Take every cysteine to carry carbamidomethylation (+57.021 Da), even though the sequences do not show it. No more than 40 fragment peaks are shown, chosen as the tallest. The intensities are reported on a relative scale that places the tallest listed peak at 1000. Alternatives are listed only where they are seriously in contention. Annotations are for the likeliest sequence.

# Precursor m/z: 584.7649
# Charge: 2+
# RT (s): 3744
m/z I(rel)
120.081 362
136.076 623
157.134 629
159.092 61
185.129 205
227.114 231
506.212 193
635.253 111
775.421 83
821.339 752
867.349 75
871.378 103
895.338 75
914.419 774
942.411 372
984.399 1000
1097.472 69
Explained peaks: 136.076 -> Y immonium, 157.134 -> a2, 159.092 -> W immonium, 185.129 -> b2, 227.114 -> y2, 635.253 -> y5, 821.339 -> y6, 871.378 -> b6, 914.419 -> a7, 942.411 -> b7, 984.399 -> y7, 1097.472 -> y8
First choice: ALYWEWAHA with a sodium ion in place of a proton (+21.982 Da) (unlocalised)
How sure: 90%
Source protein: Probable branched-chain-amino-acid aminotransferase (BAB2_0572, Q2YKS6)
Protein's organism: Brucella abortus

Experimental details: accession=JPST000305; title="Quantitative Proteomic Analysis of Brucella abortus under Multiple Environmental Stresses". The analysed material came from Brucella abortus. Sample conditions: strain: 104-M; material: cells. The enzyme used for digestion was trypsin. Instrument of acquisition: Q Exactive.